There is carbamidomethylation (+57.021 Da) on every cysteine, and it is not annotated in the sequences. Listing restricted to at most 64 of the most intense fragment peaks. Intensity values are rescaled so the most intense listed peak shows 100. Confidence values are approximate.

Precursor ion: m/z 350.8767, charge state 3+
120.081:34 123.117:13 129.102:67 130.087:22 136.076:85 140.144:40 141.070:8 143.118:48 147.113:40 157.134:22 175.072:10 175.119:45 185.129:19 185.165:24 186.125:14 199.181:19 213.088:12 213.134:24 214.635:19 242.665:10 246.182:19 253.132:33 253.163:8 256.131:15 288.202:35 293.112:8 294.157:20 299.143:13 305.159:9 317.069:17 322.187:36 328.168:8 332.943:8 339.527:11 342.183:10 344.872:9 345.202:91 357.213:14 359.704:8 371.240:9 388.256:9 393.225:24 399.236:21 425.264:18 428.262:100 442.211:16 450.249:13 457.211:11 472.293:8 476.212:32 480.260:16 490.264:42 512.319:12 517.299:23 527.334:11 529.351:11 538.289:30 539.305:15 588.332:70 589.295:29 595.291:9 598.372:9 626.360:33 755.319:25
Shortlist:
1. LRELNHIR (0.98)
Mods: none | Chemical formula: C45H79N17O12 | Precursor mass error: -1.1 ppm | Explained intensity: 21% | Bonds covered: 5 of 7 | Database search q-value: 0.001 | Neutral mass: 1049.608 Da | Residues whose order the peaks leave open: L1-E3
What each peak is: 175.119 y1, 213.134 y3²⁺, 253.163 b2-NH3, 288.202 y2, 344.872 prec-H2O³⁺, 345.202 prec-NH3³⁺, 371.240 a3, 399.236 b3, 425.264 y3, 512.319 b4, 539.305 y4, 626.360 b5

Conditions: Proteins were subjected to digestion with trypsin. The peptide ions were fragmented by HCD; the mass spectrometer was LTQ Orbitrap Elite.